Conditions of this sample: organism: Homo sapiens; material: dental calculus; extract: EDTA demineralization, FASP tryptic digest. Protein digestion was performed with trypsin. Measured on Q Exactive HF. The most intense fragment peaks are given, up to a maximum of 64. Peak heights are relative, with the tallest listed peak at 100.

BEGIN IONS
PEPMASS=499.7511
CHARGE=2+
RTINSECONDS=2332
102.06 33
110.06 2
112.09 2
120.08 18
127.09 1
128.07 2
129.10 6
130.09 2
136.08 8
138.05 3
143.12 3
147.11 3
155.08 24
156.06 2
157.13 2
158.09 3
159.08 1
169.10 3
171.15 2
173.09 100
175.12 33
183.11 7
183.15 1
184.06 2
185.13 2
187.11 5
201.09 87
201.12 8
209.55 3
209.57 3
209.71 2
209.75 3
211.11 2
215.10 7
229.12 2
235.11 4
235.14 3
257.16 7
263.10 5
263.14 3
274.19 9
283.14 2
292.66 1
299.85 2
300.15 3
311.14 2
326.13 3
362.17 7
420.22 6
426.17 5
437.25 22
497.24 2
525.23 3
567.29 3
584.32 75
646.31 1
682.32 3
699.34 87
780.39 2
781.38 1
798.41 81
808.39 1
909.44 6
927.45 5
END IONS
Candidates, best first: {"AEVDFYVR": "99%"}
Elemental formula: C46H67N11O14
Mass error: +0.8 ppm
Explained intensity: 88%
Backbone bonds with an ion: 7 of 7
Specificity: one end was not made by the enzyme
Stretches of unproven order: none
Assigned peaks: 175.12 -> y1 +R; 274.19 -> y2 +V; 437.25 -> y3 +Y; 584.32 -> y4 +F; 292.66 -> y4++; 699.34 -> y5 +D; 798.41 -> y6 +V; 927.45 -> y7 +E; 201.09 -> b2 +AE; 300.15 -> b3 +V; 158.09 -> y1-NH3; 257.16 -> y2-NH3; 420.22 -> y3-NH3; 567.29 -> y4-NH3; 682.32 -> y5-NH3; 781.38 -> y6-NH3; 909.44 -> y7-H2O; 173.09 -> a2; 187.11 -> internal VD-CO; 201.12 -> internal EV-CO; 211.11 -> internal EV-H2O; 215.10 -> internal VD; 229.12 -> internal EV; 235.11 -> internal DF-CO; 235.14 -> internal YV-CO; 263.10 -> internal DF; 263.14 -> internal YV; 283.14 -> internal FY-CO; 311.14 -> internal FY; 362.17 -> internal VDF; 426.17 -> internal DFY; 525.23 -> internal VDFY; 102.06 -> imm E; 112.09 -> imm R-NH3; 120.08 -> imm F; 136.08 -> imm Y